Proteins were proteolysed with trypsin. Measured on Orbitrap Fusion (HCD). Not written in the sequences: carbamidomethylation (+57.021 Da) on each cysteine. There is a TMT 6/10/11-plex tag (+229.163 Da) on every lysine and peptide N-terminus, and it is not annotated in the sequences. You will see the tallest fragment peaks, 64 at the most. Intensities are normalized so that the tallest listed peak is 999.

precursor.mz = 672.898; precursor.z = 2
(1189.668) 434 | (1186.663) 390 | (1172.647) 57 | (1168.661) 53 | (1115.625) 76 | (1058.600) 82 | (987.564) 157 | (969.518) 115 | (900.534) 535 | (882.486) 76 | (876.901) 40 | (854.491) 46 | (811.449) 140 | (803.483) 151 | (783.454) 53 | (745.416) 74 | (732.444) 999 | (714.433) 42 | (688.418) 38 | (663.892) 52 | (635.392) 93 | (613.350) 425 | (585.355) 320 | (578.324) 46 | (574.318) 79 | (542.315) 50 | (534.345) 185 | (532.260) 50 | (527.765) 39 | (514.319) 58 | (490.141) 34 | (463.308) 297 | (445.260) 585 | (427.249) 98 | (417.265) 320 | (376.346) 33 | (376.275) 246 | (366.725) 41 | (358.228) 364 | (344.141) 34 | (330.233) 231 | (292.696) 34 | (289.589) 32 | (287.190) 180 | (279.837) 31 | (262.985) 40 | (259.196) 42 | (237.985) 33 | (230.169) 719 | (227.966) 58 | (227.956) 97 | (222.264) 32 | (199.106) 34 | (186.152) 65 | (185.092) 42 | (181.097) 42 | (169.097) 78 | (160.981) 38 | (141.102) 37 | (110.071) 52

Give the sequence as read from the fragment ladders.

Precursor m/z = 672.898, charge = 2+, neutral mass = 1343.781 Da.

y ladder as read from the C-terminus, with water plus a proton (19.018) as the base:
y1 376.275: +357.257 = K(+229.16)
y2 463.308: +87.033 = S
y3 534.345: +71.037 = A
y4 635.392: +101.047 = T
y5 732.444: +97.052 = P
y6 803.483: +71.039 = A
y7 900.534: +97.051 = P
y8 987.564: +87.030 = S
y9 1058.600: +71.036 = A
Gap from the last y ion to MH+: 286.19 = G with the terminal +229.16

The b-ion series, read from the N-terminus, with a start of 1.007 (one proton):
b1 287.190: +286.183 = G with the terminal +229.16
b2 358.228: +71.038 = A
b3 445.260: +87.032 = S
b4 542.315: +97.055 = P
b5 613.350: +71.035 = A
b7 811.449: +198.099 = maybe P + T; order not shown
b8 882.486: +71.037 = A
b9 969.518: +87.032 = S
Remaining mass between the last b ion and MH+ - H2O: 357.26 = K(+229.16)

Result: GASPAPTASK, 1343.781 Da (calculated).

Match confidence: 99%
Explained peaks: 141.10 int. PA-CO | 169.10 int. PA | 181.10 int. PT-H2O | 185.09 int. SP | 199.11 int. PT | 230.17 whole tag | 259.20 a1 | 287.19 b1 | 330.23 a2 | 358.23 b2 | 366.73 y5²⁺ | 376.28 y1 | 417.27 a3 | 427.25 b3-H2O | 445.26 b3 | 463.31 y2 | 514.32 a4 | 534.35 y3 | 542.32 b4 | 585.36 a5 | 613.35 b5 | 635.39 y4 | 663.89 p-H2O²⁺ | 714.43 y5-H2O | 732.44 y5 | 783.45 a7 | 803.48 y6 | 811.45 b7 | 854.49 a8 | 882.49 b8 | 900.53 y7 | 969.52 b9 | 987.56 y8 | 1058.60 y9